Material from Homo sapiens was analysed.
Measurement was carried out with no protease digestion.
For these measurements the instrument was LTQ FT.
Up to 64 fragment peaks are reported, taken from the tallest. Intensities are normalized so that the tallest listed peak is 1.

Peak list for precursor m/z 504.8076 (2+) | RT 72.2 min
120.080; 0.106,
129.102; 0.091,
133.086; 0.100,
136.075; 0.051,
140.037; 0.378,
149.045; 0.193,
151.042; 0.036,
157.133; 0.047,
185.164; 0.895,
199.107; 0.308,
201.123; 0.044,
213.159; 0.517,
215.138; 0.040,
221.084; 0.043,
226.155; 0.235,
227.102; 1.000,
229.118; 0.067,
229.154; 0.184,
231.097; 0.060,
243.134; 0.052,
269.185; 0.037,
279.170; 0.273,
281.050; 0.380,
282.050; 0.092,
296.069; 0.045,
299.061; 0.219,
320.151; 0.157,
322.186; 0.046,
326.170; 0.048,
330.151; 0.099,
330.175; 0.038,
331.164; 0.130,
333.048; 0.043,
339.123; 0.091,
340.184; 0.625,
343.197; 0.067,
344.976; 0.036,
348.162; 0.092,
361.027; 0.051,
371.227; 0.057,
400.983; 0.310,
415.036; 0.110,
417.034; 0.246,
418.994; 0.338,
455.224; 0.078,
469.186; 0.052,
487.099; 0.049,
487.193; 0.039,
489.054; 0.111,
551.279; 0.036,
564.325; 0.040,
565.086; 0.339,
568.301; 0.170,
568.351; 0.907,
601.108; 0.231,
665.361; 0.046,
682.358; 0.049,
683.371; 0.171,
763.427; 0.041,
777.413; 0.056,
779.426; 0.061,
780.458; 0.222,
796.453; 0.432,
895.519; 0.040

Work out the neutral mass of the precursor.
Neutral mass = 2 × (m/z − 1.00728) = 1007.601 Da.

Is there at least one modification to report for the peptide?
Nope.

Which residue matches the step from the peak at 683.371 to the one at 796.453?
They sit 113.082 apart, and that matches leucine or isoleucine (L/I) (residue mass 113.084).

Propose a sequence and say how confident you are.
IVIDPKNPL
Probability: 99%
Lower-ranked matches: none

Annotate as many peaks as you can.
185.164 (a2), 213.159 (b2), 229.154 (y2), 326.170 (y3-NH3), 343.197 (y3), 455.224 (int. DPKN), 665.361 (y6-H2O), 683.371 (y6), 763.427 (b7-NH3), 779.426 (y7-NH3), 780.458 (b7), 796.453 (y7), 895.519 (y8)

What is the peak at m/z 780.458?
The annotation at m/z 780.458 is b7, which stands for the first 7 residues (IVIDPKN), charge 1+.